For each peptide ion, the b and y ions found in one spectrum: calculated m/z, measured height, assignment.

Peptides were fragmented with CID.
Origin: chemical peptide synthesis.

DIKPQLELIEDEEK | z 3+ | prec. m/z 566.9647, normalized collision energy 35
229.118 12 b2
276.155 3 y2
348.208 9 b6(2+)
357.213 9 b3
381.679 31 y6(2+)
405.198 6 y3
412.729 50 b7(2+)
438.221 41 y7(2+)
454.266 6 b4
469.271 94 b8(2+)
502.743 12 y8(2+)
520.225 31 y4
525.813 78 b9(2+)
559.285 12 y9(2+)
582.325 44 b5
590.335 19 b10(2+)
647.848 6 b11(2+)
649.268 100 y5
671.840 9 y11(2+)
695.409 22 b6
712.369 59 b12(2+)
735.888 78 y12(2+)
762.352 75 y6
776.891 22 b13(2+)
824.451 47 b7
875.436 41 y7
937.535 38 b8
1004.478 6 y8

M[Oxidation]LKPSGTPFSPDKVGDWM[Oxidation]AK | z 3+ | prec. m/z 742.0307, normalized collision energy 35
261.127 3 b2
389.222 3 b3
475.742 8 y8(2+)
488.252 3 b9(2+)
531.768 2 b10(2+)
551.265 25 y4
581.782 13 y10(2+)
625.298 8 y11(2+)
666.292 3 y5
701.855 3 b13(2+)
723.313 22 y6
731.376 8 b7
751.390 2 b14(2+)
779.900 3 b15(2+)
797.882 2 y14(2+)
822.381 10 y7
826.393 3 y15(2+)
828.428 5 b8
837.414 38 b16(2+)
869.909 3 y16(2+)
918.435 100 y17(2+)
930.453 3 b17(2+)
950.476 5 y8
975.497 5 b9
982.483 10 y18(2+)
1003.971 2 b18(2+)
1039.490 5 b19(2+)
1062.529 8 b10
1162.556 10 y10
1274.609 3 b12

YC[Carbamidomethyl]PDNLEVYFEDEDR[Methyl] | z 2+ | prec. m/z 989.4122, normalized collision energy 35
324.101 6 b2
433.204 4 y3
548.231 4 y4
650.224 2 b5
677.274 6 y5
763.308 6 b6
824.342 16 y6
827.865 100 y13(2+)
892.351 4 b7
907.881 3 y14(2+)
1086.474 16 y8
1154.482 4 b9
1215.516 20 y9
1301.551 2 b10
1328.600 5 y10
1430.593 1 b11
1442.643 4 y11
1545.620 1 b12
1654.723 33 y13

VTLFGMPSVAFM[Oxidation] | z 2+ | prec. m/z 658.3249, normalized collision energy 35
313.122 9 y2
314.207 1 b3
384.159 11 y3
461.276 3 b4
483.227 5 y4
518.297 3 b5
570.259 3 y5
649.338 73 b6
667.312 100 y6
746.391 2 b7
798.352 3 y7
833.423 3 b8
855.374 8 y8
932.491 10 b9
1002.442 2 y9
1003.528 9 b10
1150.597 5 b11

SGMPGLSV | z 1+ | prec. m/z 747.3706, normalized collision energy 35
430.175 1 b5
472.277 100 y5
543.260 32 b6
603.317 6 y6
630.292 21 b7